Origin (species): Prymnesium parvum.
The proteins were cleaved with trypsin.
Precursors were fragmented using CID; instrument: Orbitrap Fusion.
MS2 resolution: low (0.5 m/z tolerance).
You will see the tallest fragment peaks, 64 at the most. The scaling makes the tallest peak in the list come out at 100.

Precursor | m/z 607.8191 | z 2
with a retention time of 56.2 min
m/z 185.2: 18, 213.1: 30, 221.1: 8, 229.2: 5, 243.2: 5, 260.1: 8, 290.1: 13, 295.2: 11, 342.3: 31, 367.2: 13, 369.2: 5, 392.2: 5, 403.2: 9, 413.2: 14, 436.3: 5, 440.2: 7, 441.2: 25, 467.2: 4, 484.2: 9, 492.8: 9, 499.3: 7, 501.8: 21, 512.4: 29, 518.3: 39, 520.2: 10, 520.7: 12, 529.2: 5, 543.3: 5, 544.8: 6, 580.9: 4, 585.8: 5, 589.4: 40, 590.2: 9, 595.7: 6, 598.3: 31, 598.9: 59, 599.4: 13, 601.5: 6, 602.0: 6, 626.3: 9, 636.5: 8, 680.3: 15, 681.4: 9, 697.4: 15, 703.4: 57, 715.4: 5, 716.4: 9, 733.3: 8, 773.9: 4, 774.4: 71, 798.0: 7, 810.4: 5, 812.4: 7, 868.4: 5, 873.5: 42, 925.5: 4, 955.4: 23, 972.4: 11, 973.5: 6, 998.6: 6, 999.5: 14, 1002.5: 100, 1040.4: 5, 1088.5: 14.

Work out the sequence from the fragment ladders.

The precursor appears at m/z 607.8191 with charge 2+; its neutral mass is 1213.624 Da.

y ladder, read from the C-terminal end, beginning with water plus a proton (19.018):
y2 290.1: +271.1 = a gap, perhaps D + R
y3 403.2: +113.1 = L/I
y4 518.3: +115.1 = D
y5 589.4: +71.1 = A
y6 703.4: +114.0 = N
y7 774.4: +71.0 = A
y8 873.5: +99.1 = V
y9 1002.5: +129.0 = E
Delta mass, final y ion to intact peptide (MH+): 212.1 = a gap, perhaps D + P, or L/I + V

b ions: N-terminus first, starting mass one proton (1.007):
b2 213.1: +212.1 = a gap, perhaps D + P, or L/I + V
b3 342.3: +129.2 = E
b4 441.2: +98.9 = V
b5 512.4: +71.2 = A
b6 626.3: +113.9 = N
b7 697.4: +71.1 = A
b8 812.4: +115.0 = D
b9 925.5: +113.1 = L/I
b10 1040.4: +114.9 = D
Step from the final b ion to the whole peptide (MH+ - H2O): 156.2 = R

Sequence with mass gaps: (212.1 Da)EVANADLDR. I and L are not distinguished.

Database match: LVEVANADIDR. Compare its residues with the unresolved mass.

212.1 = LV (calculated 212.152)
Calculated mass 1213.630 Da; observed 1213.624 Da.

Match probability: 99%
Annotation: 1002.5 (y9) | 774.4 (y7) | 598.9 (p-H2O++) | 703.4 (y6) | 873.5 (y8) | 589.4 (y5) | 518.3 (y4) | 342.3 (b3) | 213.1 (b2) | 512.4 (b5) | 441.2 (b4) | 501.8 (y9++) | 185.2 (a2) | 680.3 (b7-NH3) | 697.4 (b7) | 413.2 (a4) | 290.1 (y2) | 295.2 (y5++) | 626.3 (b6) | 492.8 (y9-H2O++) | 590.2 (y5 iso1) | 403.2 (y3) | 812.4 (b8) | 1040.4 (b10) | 925.5 (b9)